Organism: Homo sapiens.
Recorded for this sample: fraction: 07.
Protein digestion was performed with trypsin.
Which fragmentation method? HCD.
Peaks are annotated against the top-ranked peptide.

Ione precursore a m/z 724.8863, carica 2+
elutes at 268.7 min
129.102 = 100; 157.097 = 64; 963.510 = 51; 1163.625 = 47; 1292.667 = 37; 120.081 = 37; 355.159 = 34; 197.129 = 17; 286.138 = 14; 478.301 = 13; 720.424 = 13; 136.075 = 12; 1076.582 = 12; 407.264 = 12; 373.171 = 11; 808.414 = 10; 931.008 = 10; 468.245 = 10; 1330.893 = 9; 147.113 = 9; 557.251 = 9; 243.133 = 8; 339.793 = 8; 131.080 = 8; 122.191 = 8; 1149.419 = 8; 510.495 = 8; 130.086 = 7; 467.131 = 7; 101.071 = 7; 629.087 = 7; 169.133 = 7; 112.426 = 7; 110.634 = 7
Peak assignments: 147.113 (y1 +K), 407.264 (y3 +FL), 478.301 (y4 +A), 720.424 (y6 +EI), 963.510 (y8 +NE), 1163.625 (y10 +SL), 1292.667 (y11 +E), 157.097 (b1 +[Carbamyl]-I), 286.138 (b2 +E), 373.171 (b3 +S), 130.086 (y1-NH3), 355.159 (b3-H2O), 468.245 (b4-H2O), 129.102 (a1), 243.133 (EI internal), 120.081 (imm. F)
Sequence: [Carbamyl]-IESLNEEIAFLK
P(correct): 0.99
Calculated mass: 1447.7559 Da; Precursor error: +1.5 ppm; Matched intensity: 74%; Backbone bonds with an ion: 8 of 11; Measured neutral mass: 1447.758 Da; Stretches of unproven order: N5-E6, E7-I8, F10-L11